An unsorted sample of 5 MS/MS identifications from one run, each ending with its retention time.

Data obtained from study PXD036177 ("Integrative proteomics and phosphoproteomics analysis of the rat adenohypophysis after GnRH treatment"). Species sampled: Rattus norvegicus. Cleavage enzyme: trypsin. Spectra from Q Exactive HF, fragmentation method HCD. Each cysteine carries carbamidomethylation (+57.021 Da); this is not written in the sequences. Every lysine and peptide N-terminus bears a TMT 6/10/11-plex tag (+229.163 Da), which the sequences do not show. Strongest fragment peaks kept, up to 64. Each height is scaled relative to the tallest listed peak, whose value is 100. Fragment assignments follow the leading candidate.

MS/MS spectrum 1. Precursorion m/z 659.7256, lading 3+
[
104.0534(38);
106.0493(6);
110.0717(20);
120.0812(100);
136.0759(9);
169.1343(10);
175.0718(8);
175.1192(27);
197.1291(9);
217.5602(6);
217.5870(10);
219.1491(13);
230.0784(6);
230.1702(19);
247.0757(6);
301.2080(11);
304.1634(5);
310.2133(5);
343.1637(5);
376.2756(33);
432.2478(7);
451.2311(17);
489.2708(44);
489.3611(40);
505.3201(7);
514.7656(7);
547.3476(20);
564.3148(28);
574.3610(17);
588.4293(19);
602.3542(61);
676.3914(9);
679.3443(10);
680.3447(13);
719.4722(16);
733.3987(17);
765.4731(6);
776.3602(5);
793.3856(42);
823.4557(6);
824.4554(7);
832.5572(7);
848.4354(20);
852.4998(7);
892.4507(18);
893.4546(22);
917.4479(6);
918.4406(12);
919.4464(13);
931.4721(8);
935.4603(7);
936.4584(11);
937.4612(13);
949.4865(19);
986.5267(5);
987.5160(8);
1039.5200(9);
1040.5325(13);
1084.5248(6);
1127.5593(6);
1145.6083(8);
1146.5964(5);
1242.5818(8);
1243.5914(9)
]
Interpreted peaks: 376.2756 = y1, 489.3611 = y2, 588.4293 = y3, 719.4722 = y4, 832.5572 = y5, 848.4354 = b6, 949.4865 = b7, 1145.6083 = b9, 931.4721 = b7-H2O, 310.2133 = int. PVL, 104.0534 = imm. M, 230.1702 = tag ion
Best hit: TMTGLDTPVLMVIK - 0.99
Retention time: 51.9 min

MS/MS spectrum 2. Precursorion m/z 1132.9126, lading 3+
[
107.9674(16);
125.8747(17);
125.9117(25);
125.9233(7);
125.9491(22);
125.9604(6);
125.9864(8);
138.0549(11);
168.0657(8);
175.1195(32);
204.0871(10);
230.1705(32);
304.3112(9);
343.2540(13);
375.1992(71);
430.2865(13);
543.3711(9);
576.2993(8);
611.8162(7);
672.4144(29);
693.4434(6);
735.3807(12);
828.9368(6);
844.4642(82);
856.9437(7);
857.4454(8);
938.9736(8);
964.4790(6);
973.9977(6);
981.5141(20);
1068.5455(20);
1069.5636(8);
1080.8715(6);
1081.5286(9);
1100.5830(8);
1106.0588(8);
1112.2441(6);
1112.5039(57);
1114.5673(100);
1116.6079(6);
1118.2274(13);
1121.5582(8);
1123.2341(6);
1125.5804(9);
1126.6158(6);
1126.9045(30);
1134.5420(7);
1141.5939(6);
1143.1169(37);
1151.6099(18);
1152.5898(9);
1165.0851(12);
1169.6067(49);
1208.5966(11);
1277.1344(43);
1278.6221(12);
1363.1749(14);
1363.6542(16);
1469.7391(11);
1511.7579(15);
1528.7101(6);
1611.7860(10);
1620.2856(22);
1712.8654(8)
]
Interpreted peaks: 175.1195 = y1, 375.1992 = y3, 1112.5039 = y9, 1469.7391 = y10, 735.3807 = y10^2, 1712.8654 = y13, 856.9437 = y13^2, 973.9977 = y15^2, 1114.5673 = y18^2, 1165.0851 = y19^2, 1208.5966 = y20^2, 1277.1344 = y21^2, 1363.1749 = y23^2, 343.2540 = b1, 430.2865 = b2, 543.3711 = b3, 672.4144 = b4, 844.4642 = b6, 981.5141 = b7, 1068.5455 = b8, 1169.6067 = b9, 964.4790 = b17^2, 1143.1169 = b18^2, 1511.7579 = b24^2, 1611.7860 = b26^2, 1106.0588 = y18-NH3^2, 1151.6099 = b9-H2O, 576.2993 = b9-H2O^2, 1126.9045 = p-H2O^3, 230.1705 = tag ion, 857.4454 = y13^2+i
Best hit: LSLEGDHSTPPSAYGSVKPYTNFDAER - 0.99
Retention time: 41.0 min

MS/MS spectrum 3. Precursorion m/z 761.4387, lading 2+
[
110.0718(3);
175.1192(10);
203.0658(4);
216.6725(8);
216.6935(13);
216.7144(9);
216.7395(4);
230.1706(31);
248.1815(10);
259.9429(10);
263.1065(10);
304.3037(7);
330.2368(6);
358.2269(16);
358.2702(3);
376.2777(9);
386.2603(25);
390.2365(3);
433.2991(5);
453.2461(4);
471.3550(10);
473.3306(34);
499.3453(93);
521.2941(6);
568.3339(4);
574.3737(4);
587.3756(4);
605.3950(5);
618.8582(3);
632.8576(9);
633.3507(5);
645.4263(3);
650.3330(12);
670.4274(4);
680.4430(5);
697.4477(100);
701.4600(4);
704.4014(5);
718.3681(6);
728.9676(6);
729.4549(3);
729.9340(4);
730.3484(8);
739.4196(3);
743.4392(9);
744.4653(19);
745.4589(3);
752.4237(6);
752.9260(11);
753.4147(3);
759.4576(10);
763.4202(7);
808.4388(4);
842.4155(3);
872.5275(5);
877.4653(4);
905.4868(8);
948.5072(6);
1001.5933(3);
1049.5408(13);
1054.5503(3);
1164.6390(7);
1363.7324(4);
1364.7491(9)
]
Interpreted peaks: 376.2777 = y1, 473.3306 = y2, 574.3737 = y3, 759.4576 = y5, 872.5275 = y6, 1001.5933 = y7, 1164.6390 = y8, 358.2269 = b1, 521.2941 = b2, 650.3330 = b3, 763.4202 = b4, 877.4653 = b5, 948.5072 = b6, 1049.5408 = b7, 330.2368 = a1, 752.4237 = p-H2O^2, 752.9260 = p-NH3^2, 230.1706 = tag ion
Best hit: QYEINATPK - 0.99
Retention time: 28.6 min

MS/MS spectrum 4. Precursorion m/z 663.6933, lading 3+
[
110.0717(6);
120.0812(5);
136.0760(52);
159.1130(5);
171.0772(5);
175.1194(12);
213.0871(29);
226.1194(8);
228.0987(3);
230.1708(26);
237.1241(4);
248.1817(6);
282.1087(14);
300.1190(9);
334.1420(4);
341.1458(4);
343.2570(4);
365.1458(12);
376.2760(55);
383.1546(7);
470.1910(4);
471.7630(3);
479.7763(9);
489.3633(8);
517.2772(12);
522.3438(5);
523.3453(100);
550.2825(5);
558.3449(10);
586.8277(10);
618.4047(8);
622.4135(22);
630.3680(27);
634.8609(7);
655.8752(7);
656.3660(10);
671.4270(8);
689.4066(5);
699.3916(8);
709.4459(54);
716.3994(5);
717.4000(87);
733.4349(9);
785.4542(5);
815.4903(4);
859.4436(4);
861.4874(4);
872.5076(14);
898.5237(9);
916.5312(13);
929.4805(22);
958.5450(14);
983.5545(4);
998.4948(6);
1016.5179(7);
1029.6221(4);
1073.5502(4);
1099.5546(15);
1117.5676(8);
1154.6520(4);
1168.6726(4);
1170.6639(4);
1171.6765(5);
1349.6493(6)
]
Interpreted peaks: 376.2760 = y1, 523.3453 = y2, 622.4135 = y3, 709.4459 = y4, 872.5076 = y5, 630.3680 = b4, 717.4000 = b5, 929.4805 = b7, 1016.5179 = b8, 1117.5676 = b9, 699.3916 = b5-H2O, 998.4948 = b8-H2O, 1099.5546 = b9-H2O, 1349.6493 = b11-H2O, 689.4066 = a5, 213.0871 = int. PD, 282.1087 = int. SPD-H2O, 300.1190 = int. SPD, 120.0812 = imm. F, 136.0760 = imm. Y, 230.1708 = tag ion
Best hit: ASELSPDSTYSVFK - 0.99
Another precursor seems to contribute: SQILSGTLPQDELK (3+), giving 489.3633 = y2, 558.3449 = b3, 618.4047 = y3, 671.4270 = b4, 733.4349 = y4, 861.4874 = y5, 916.5312 = b7, 958.5450 = y6, 1029.6221 = b8
Retention time: 44.5 min

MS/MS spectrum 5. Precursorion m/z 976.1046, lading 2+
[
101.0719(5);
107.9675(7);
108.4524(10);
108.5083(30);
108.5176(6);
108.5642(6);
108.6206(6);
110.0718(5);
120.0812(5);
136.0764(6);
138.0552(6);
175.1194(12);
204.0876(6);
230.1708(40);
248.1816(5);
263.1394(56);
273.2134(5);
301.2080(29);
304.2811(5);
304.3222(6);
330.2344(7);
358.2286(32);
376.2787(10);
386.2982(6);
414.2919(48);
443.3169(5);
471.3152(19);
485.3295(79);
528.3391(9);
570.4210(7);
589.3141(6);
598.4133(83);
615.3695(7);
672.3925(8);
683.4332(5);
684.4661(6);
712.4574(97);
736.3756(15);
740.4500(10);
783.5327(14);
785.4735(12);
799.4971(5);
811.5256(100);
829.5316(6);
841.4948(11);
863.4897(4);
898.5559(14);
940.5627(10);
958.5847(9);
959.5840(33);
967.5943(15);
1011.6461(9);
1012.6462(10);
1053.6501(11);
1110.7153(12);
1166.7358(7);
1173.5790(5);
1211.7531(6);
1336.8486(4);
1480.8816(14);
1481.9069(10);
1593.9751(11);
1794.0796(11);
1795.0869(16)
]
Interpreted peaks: 175.1194 = y1, 683.4332 = y6, 740.4500 = y7, 841.4948 = y8, 940.5627 = y9, 1053.6501 = y10, 1166.7358 = y11, 1336.8486 = y13, 1480.8816 = y15, 1593.9751 = y16, 358.2286 = b1, 471.3152 = b2, 528.3391 = b3, 615.3695 = b4, 672.3925 = b5, 785.4735 = b6, 898.5559 = b7, 1011.6461 = b8, 1110.7153 = b9, 1211.7531 = b10, 330.2344 = a1, 443.3169 = a2, 967.5943 = p-NH3^2, 101.0719 = imm. Q, 230.1708 = tag ion, 1012.6462 = b8+i
Best hit: QLGSGLLLVTGPLALNR - 0.99
Retention time: 52.0 min